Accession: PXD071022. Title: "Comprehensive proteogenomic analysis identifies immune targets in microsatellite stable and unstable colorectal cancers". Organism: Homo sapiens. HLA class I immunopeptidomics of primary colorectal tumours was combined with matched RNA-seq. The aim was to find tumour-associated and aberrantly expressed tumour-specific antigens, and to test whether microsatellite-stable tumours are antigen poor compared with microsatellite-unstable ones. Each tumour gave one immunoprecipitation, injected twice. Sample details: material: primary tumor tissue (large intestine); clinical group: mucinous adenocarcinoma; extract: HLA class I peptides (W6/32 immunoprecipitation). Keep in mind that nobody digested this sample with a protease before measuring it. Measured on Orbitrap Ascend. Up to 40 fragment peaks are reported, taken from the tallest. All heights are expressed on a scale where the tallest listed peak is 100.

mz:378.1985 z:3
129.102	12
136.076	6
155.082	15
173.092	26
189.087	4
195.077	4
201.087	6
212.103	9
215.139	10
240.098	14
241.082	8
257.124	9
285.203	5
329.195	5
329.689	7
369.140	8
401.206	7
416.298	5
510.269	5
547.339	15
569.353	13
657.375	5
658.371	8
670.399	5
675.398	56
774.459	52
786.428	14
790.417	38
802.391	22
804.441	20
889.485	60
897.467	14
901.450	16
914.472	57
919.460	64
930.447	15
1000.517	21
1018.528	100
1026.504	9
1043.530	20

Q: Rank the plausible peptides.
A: AEQEQMRKI - 99%

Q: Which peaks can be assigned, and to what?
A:
- y5, 675.40
- a2, 173.09
- y6, 804.44
- y8-H2O, 1043.53
- y4, 547.34
- y6-H2O, 786.43
- y5-NH3, 658.37
- y5-NH3++, 329.69
- b2, 201.09
- y3, 416.30

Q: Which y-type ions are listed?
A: y3, y4, y5 and y6.

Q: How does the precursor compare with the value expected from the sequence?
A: The calculated m/z is 378.1975, so the error is +2.7 ppm.

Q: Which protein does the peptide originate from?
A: Serine/threonine-protein kinase LATS2 (LATS2, Q9NRM7), residues 639 to 647.